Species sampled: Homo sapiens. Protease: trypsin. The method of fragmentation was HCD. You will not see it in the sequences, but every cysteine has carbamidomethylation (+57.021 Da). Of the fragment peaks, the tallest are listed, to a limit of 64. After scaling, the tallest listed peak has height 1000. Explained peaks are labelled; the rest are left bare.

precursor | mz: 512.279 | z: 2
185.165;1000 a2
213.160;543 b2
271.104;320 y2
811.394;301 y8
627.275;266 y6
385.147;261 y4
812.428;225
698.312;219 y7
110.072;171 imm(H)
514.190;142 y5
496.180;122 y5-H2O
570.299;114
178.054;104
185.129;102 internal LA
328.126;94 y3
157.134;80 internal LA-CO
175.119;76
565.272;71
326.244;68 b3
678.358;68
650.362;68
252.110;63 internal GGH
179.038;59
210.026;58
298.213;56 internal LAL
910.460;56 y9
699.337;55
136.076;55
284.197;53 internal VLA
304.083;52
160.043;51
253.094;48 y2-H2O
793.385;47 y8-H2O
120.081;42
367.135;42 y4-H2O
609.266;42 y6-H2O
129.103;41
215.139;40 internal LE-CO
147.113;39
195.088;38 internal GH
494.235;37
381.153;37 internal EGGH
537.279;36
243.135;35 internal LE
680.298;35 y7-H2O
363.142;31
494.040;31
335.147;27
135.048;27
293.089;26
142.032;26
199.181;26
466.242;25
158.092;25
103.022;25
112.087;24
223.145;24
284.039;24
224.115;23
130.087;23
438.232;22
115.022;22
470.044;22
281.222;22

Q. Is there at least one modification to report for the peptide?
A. None to report.

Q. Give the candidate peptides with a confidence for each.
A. IVLALEGGHD
Probability correct: 99%

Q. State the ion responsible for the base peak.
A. The peak at m/z 185.165 is a2: the first 2 residues (IV), charge 1+, minus CO.

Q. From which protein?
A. Histone deacetylase 4 (HDAC4, P56524), residues 968 to 977.